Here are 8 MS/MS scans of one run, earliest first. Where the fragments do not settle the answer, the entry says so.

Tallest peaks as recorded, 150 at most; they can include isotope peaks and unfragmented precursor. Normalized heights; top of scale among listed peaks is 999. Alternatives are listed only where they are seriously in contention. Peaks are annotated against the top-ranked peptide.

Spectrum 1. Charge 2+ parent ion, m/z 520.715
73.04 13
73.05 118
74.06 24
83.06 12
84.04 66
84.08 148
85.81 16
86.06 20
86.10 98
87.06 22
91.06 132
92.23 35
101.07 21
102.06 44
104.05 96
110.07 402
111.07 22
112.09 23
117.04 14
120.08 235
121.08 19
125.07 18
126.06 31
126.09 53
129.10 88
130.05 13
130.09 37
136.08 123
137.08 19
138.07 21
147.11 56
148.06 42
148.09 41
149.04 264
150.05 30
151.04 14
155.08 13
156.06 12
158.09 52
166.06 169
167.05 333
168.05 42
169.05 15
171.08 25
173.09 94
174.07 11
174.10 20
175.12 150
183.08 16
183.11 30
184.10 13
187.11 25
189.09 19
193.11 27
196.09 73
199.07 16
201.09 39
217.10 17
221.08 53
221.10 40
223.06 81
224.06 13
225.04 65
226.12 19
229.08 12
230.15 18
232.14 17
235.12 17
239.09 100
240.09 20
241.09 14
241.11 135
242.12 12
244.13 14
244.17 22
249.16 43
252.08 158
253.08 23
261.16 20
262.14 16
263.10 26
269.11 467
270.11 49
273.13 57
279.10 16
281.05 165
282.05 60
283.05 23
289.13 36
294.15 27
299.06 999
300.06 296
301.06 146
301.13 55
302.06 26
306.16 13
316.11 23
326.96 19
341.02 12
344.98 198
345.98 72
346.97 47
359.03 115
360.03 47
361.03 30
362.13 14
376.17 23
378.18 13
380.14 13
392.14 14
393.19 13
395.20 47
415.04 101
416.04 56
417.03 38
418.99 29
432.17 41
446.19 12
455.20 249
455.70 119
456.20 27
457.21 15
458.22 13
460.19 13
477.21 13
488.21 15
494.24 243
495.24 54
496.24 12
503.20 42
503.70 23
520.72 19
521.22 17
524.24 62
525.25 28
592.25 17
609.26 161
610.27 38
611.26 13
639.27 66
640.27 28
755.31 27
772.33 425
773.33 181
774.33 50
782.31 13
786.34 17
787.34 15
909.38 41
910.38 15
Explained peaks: y1 +R (175.12); y2 +M (306.16); y3 +S (393.19); y4 +T (494.24); y5 +D (609.26); y6 +Y (772.33); y7 +H (909.38); y7++ (455.20); b2 +MH (269.11); b3 +Y (432.17); y1-NH3 (158.09); y2-NH3 (289.13); y3-NH3 (376.17); y4-NH3 (477.21); y6-NH3 (755.31); y7-H2O++ (446.19); a2 (241.11); precursor++ (520.72); int(YDT-H2O) (362.13); int(YDT) (380.14); immonium T (74.06); immonium M (104.05); immonium H (110.07); immonium R-NH3 (112.09); immonium Y (136.08); immonium H 13C (111.07); immonium Y 13C (137.08); a2 13C (242.12); b2 13C (270.11); y7++ 13C (455.70); y7++ 13C2 (456.20); y4 13C (495.24); precursor++ 13C (521.22); y5 13C (610.27); y6 13C (773.33); y6 13C2 (774.33); y7 13C (910.38)
Call: MHYDTSMR (probable, 90%)

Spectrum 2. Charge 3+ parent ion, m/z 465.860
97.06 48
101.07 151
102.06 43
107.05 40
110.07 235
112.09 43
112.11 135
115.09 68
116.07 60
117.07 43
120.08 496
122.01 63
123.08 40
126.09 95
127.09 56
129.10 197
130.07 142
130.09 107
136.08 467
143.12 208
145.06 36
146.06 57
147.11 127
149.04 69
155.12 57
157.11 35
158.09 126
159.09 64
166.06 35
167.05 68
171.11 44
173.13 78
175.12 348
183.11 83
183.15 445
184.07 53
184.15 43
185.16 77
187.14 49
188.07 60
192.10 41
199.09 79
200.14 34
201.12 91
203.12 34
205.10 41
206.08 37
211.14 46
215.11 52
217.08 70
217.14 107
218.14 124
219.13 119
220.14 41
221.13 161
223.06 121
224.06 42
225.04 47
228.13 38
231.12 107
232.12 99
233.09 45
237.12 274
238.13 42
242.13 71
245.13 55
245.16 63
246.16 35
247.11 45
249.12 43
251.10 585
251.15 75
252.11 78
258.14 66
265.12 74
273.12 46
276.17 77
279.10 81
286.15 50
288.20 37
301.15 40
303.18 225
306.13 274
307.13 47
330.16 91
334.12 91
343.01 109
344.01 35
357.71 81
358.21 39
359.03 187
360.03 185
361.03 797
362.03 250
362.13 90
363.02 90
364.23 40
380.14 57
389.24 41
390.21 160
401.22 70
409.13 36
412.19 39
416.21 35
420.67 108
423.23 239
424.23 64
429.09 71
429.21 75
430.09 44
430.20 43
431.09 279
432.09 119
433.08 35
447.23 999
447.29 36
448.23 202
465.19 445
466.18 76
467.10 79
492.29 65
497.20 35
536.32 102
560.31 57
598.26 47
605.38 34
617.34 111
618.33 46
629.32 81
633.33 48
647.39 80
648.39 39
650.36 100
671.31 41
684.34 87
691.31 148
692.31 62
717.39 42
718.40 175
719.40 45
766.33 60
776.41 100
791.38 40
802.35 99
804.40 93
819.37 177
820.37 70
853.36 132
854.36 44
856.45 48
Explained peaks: y1 +R (175.12); y2 +A (246.16); y3 +G (303.18); y4 +S (390.21); y5 +G (447.23); y6 +I (560.31); y7 +G (617.34); y8 +C[+45.9877] (766.33); y9 +S (853.36); b2 +DY (279.10); b3 +T (380.14); y1-H2O (157.11); y1-NH3 (158.09); y3-NH3 (286.15); y5-NH3 (430.20); y5-H2O++ (215.11); b3-H2O (362.13); a2 (251.10); int(GIG) (228.13); int(IGS) (258.14); int(GSGA) (273.12); immonium R-NH3 (112.09); immonium Y (136.08); a2 13C (252.11); y5 13C (448.23); y9 13C (854.36)
Call: DYTYSC[+45.9877]GIGSGAR (probable, 90%)

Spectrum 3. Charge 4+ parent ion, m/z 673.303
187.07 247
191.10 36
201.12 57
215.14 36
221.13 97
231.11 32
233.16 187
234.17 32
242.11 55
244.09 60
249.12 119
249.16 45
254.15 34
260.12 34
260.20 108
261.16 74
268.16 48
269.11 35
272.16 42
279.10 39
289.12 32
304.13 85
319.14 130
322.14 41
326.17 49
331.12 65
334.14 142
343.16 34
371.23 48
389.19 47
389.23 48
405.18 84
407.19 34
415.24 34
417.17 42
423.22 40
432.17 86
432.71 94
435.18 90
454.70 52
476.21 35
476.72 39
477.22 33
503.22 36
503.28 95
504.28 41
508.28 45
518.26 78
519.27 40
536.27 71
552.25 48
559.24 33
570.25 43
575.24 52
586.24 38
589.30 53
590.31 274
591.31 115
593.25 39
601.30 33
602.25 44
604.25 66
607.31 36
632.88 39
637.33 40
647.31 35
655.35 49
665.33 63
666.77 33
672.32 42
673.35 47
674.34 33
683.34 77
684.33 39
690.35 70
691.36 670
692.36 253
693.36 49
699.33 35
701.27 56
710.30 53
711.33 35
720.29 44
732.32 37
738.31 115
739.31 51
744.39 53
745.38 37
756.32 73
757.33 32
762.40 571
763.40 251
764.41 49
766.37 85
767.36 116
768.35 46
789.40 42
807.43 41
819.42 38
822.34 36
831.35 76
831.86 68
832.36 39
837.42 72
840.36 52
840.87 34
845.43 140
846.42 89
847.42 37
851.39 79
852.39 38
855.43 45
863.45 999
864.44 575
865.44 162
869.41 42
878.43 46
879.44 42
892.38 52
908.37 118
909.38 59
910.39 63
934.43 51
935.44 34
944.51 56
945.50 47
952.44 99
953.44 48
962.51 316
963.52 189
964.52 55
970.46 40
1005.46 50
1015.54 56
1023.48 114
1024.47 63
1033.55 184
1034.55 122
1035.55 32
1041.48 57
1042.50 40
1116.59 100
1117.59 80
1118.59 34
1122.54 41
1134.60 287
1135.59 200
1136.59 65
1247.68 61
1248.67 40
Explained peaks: y2 +HY (319.14); y6 (767.36); y7++ +P (432.71); y15+++ (586.24); b2 +FI (261.16); b8 (934.43); b13++ (732.32); b15++ +ES (840.36); y3-H2O (432.17); b15-H2O++ (831.35); a2 (233.16); a2 13C (234.17); y6 13C (768.35); b15-H2O++ 13C (831.86); b15-H2O++ 13C2 (832.36); b15++ 13C (840.87); b8 13C (935.44)
Call: FIVNEGHHYGHGDESFPGLFMHY (possible, 60%)

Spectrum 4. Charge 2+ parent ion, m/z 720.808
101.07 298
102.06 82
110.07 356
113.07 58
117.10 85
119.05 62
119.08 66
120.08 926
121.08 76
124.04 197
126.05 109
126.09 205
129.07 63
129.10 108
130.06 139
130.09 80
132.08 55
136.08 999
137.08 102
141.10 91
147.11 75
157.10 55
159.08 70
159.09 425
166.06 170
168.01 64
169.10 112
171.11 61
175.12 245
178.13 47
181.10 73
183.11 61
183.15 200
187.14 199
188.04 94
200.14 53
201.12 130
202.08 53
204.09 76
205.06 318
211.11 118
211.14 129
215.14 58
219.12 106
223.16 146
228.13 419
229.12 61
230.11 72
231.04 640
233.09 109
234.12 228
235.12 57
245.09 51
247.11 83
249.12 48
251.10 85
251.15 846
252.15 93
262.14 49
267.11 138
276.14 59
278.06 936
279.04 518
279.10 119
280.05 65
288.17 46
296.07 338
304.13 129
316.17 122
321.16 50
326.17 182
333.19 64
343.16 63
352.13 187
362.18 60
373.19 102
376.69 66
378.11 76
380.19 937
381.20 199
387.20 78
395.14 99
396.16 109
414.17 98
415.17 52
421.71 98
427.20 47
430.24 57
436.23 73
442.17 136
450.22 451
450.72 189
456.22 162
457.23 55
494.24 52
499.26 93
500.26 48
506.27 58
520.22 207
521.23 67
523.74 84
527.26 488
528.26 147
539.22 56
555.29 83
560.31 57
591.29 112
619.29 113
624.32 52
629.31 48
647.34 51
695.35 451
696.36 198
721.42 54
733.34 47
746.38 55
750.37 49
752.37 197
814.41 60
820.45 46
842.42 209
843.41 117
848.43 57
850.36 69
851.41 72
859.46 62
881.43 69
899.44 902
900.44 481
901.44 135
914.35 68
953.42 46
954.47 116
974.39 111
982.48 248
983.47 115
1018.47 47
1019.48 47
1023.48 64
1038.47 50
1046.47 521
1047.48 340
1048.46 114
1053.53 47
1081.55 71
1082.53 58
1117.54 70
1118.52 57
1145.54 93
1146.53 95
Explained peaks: y1 +C[+45.9877] (168.01); y2 +Q (296.07); y3 +V (395.14); y8 (914.35); b2 +LH (251.15); b3 +E (380.19); b4 +F (527.26); b6 +PA (695.35); b7 +F (842.42); b7++ (421.71); b8 +G (899.44); b8++ (450.22); b9 +M[+15.9949] (1046.47); b9++ (523.74); b10 +V (1145.54); y2-H2O (278.06); y2-NH3 (279.04); y3-NH3 (378.11); y8-CH4SO (850.36); b3-H2O (362.18); b8-H2O (881.43); b9-CH4SO (982.48); b10-CH4SO (1081.55); a2 (223.16); a9 (1018.47); int(AFG) (276.14); int(GM[+15.9949]V) (304.13); int(FPA) (316.17); int(FGM[+15.9949]) (352.13); int(PAFG) (373.19); int(HEF-H2O) (396.16); int(HEF) (414.17); int(PAFGM[+15.9949]) (520.22); int(PAFGM[+15.9949]V) (619.29); immonium Q (101.07); immonium E (102.06); immonium H (110.07); immonium F (120.08); immonium F 13C (121.08); b2 13C (252.15); b3 13C (381.20); b8++ 13C (450.72); int(PAFGM[+15.9949]) 13C (521.23); b4 13C (528.26); b6 13C (696.36); b8 13C (900.44); b8 13C2 (901.44); a9 13C (1019.48); b9 13C (1047.48)
Call: LHEFPAFGM[+15.9949]VQC[+45.9877] (probable, 90%)

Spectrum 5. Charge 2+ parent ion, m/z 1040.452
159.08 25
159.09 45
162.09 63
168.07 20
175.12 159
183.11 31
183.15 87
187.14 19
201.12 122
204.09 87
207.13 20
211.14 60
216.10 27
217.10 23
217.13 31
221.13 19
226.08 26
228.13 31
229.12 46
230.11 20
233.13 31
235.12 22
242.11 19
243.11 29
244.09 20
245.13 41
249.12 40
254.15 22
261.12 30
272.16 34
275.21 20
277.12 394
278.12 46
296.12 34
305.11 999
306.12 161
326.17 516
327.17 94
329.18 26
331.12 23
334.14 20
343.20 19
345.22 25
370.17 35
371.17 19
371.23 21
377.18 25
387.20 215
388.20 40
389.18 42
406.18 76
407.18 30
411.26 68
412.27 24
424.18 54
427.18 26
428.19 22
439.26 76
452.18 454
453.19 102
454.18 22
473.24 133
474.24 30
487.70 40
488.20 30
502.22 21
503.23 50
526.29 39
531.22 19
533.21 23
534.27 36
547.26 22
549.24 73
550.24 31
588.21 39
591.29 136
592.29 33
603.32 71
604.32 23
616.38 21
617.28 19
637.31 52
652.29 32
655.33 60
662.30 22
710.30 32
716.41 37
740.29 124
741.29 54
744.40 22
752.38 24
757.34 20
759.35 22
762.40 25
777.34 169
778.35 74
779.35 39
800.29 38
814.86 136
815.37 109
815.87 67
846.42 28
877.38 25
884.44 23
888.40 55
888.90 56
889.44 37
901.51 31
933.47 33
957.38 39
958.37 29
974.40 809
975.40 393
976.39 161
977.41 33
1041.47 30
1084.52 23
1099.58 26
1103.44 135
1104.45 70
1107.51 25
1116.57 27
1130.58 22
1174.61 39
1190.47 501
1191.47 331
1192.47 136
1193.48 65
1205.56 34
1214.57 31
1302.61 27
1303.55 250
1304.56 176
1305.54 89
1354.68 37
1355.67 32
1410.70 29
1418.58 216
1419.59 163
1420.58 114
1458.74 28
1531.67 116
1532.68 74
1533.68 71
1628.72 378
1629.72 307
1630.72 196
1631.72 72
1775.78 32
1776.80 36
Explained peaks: y1 +R (175.12); y3 +PD (387.20); y4 +F (534.27); y5 +G (591.29); y6 +C[+45.9877] (740.29); y8 +PH (974.40); y8++ (487.70); y9 +E (1103.44); y10 +S (1190.47); y11 +I (1303.55); y12 +D (1418.58); y13 +L (1531.67); y14 +P (1628.72); y14++ (814.86); y15 +F (1775.78); y15++ (888.40); b2 +[+26.0157]-YD (305.11); b3 +F (452.18); b4 +P (549.24); b6 +LD (777.34); y3-NH3 (370.17); y8-NH3 (957.38); b4-H2O (531.22); a1 (162.09); a2 (277.12); a3 (424.18); int(IS-H2O) (183.11); int(PL-CO) (183.15); int(IS) (201.12); int(PH-CO) (207.13); int(PL) (211.14); int(FP-CO) (217.13); int(LD) (229.12); int(PH) (235.12); int(FP) (245.13); int(PLD) (326.17); int(PLDI) (439.26); int(DFPL) (473.24); int(PLDIS) (526.29); int(PHC[+45.9877]GF) (588.21); int(PLDISE) (655.33); a2 13C (278.12); b2 13C (306.12); int(PLD) 13C (327.17); y3-NH3 13C (371.17); y3 13C (388.20); b3 13C (453.19); int(DFPL) 13C (474.24); y8++ 13C (488.20); b4 13C (550.24); y5 13C (592.29); y6 13C (741.29); b6 13C (778.35); b6 13C2 (779.35); y14++ 13C (815.37); y14++ 13C2 (815.87); y15++ 13C (888.90); y8-NH3 13C (958.37); y8 13C (975.40); y8 13C2 (976.39); y9 13C (1104.45); y10 13C (1191.47); y10 13C2 (1192.47); y10 13C3 (1193.48); y11 13C (1304.56); y12 13C (1419.59); y12 13C2 (1420.58); y13 13C (1532.68); y13 13C2 (1533.68); y14 13C (1629.72); y14 13C2 (1630.72); y14 13C3 (1631.72)
Call: [+26.0157]-YDFPLDISEPHC[+45.9877]GFPDR (possible, 40%)

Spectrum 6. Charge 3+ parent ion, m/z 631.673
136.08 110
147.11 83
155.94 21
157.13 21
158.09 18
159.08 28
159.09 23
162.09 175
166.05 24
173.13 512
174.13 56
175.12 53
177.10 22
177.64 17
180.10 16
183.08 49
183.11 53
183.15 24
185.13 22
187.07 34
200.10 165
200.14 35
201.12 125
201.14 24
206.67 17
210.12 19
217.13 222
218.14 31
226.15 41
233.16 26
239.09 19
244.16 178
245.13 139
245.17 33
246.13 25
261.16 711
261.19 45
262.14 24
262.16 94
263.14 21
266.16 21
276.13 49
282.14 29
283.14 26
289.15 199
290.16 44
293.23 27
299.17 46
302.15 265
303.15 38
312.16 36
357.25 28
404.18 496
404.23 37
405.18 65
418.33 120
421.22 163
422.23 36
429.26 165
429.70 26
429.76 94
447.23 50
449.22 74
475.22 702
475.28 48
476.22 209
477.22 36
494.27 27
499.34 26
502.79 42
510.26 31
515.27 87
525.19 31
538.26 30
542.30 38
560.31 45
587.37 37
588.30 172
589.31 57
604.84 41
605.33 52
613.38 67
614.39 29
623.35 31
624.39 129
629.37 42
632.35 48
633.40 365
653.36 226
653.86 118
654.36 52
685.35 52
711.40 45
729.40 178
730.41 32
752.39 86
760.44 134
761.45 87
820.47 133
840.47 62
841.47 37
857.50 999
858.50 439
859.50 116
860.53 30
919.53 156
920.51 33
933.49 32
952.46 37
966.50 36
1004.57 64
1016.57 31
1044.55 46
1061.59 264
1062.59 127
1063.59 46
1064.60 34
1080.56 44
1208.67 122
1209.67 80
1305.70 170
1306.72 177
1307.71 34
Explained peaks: y1 +K (147.11); y4 +RPV (499.34); y5 +N (613.38); y6 +F (760.44); y7 +P (857.50); y7++ (429.26); y8 +F (1004.57); y8++ (502.79); y9 +G (1061.59); y10 +F (1208.67); y10++ (604.84); y11 +P (1305.70); y11++ (653.36); b2 +(+26.02)-YV (289.15); b3 +D (404.18); b4 +A (475.22); b5 +L (588.30); b6 +P (685.35); y7-NH3 (840.47); y8-NH3++ (494.27); y9-NH3 (1044.55); a1 (162.09); a2 (261.16); a4 (447.23); a5 (560.31); int(AL-CO) (157.13); int(DA-CO) (159.08); int(AL) (185.13); int(DA) (187.07); int(PF-CO) (217.13); int(PF) (245.13); int(PFG) (302.15); int(PFGF) (449.22); int(PFNR) (515.27); int(PFNRPV) (711.40); immonium Y (136.08); int(PF-CO) 13C (218.14); int(PF) 13C (246.13); a2 13C (262.16); b2 13C (290.16); int(PFG) 13C (303.15); b3 13C (405.18); y7++ 13C (429.76); b4 13C (476.22); b4 13C2 (477.22); b5 13C (589.31); y10++ 13C (605.33); y5 13C (614.39); y11++ 13C (653.86); y11++ 13C2 (654.36); y6 13C (761.45); y7-NH3 13C (841.47); y7 13C (858.50); y7 13C2 (859.50); y9 13C (1062.59); y9 13C2 (1063.59); y9 13C3 (1064.60); y10 13C (1209.67)
Call: (+26.02)-YVDALPFGFPFNRPVK (probable, 85%) / (+26.02)-YVDALPFGFPFNRVPK (unlikely, 5%)
The order of two neighbouring residues is in doubt.

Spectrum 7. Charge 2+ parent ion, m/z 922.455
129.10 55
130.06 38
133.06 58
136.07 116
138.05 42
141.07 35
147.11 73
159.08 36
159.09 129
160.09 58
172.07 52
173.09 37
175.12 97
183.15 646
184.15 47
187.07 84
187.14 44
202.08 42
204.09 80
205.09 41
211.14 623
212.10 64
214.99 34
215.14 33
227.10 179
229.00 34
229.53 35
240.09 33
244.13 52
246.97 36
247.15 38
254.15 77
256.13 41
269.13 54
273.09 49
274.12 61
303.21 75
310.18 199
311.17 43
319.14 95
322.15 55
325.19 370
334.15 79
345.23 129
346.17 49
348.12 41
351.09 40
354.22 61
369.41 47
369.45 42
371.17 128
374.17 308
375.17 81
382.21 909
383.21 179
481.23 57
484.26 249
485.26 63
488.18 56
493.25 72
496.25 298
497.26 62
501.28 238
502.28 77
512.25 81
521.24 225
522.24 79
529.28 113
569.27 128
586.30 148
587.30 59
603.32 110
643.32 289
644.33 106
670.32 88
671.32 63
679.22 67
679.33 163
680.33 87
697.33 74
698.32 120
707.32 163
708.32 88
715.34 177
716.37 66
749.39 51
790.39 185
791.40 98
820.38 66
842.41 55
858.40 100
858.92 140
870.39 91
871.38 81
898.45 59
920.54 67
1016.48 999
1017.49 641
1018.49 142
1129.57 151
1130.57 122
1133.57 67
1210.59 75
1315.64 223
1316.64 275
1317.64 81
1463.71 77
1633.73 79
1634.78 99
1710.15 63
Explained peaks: y1 +K (147.11); y2 +Y (310.18); y3 +W (496.25); y4 +F (643.32); y5 +F (790.39); y7 +PE (1016.48); y8 +I (1129.57); y10 +GE (1315.64); b2 +(+26.02)-LA (211.14); b3 +N (325.19); b4 +G (382.21); b5 +F (529.28); b6 +G (586.30); b7 +E (715.34); y1-H2O (129.10); b5-NH3 (512.25); b6-NH3 (569.27); b7-H2O (697.33); b7-NH3 (698.32); a2 (183.15); a4 (354.22); a5 (501.28); int(GE-CO) (159.08); int(NG) (172.07); int(GE) (187.07); int(PE) (227.10); int(NGF) (319.14); int(PEF) (374.17); int(FFW) (481.23); int(PEFFW) (707.32); immonium Y (136.07); immonium W (159.09); a2 13C (184.15); int(PEF) 13C (375.17); b4 13C (383.21); y3 13C (497.26); b6 13C (587.30); y4 13C (644.33); int(PEFFW) 13C (708.32); y7 13C (1017.49); y7 13C2 (1018.49); y8 13C (1130.57); y10 13C (1316.64); y10 13C2 (1317.64)
Call: (+26.02)-LANGFGEIPEFFWYK (probable, 90%)

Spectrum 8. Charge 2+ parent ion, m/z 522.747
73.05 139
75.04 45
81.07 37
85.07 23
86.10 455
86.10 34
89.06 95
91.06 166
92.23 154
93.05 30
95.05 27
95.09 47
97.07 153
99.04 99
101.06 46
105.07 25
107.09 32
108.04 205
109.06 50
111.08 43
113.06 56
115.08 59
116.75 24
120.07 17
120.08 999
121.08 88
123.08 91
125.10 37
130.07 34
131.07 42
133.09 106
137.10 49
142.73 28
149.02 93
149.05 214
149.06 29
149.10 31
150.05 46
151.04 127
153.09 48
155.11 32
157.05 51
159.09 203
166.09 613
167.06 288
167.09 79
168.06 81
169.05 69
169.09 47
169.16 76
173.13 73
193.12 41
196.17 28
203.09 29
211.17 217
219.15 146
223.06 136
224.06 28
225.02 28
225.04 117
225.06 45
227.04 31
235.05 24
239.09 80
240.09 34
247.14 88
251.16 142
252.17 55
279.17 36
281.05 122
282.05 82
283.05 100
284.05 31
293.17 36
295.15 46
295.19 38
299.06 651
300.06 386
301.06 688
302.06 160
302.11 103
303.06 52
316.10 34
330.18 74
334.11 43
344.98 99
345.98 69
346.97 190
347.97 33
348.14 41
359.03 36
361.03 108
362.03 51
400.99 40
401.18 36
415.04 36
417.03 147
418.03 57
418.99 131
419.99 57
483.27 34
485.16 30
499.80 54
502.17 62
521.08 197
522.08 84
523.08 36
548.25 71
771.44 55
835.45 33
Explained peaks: y1 +F (166.09); y2 +L (279.17); b2 +FV (247.14); b4 +WD (548.25); a2 (219.15); int(DMS-H2O) (316.10); int(DMS) (334.11); int(VWD) (401.18); immonium L/I (86.10); immonium F (120.08); immonium W (159.09); immonium F 13C (121.08); y1 13C (167.09)
Call: FVWDMSLF (unlikely, 35%)

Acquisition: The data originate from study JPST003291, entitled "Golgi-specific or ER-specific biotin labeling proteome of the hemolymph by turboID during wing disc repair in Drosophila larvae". Taxon: Drosophila melanogaster. Recorded for this sample: material: larval hemolymph; genotype: fat body Mgat2-V5-TurboID (Golgi-targeted); treatment: wing disc ablation. Proteolysis: trypsin. Acquisition details: instrument Q Exactive, fragmentation HCD.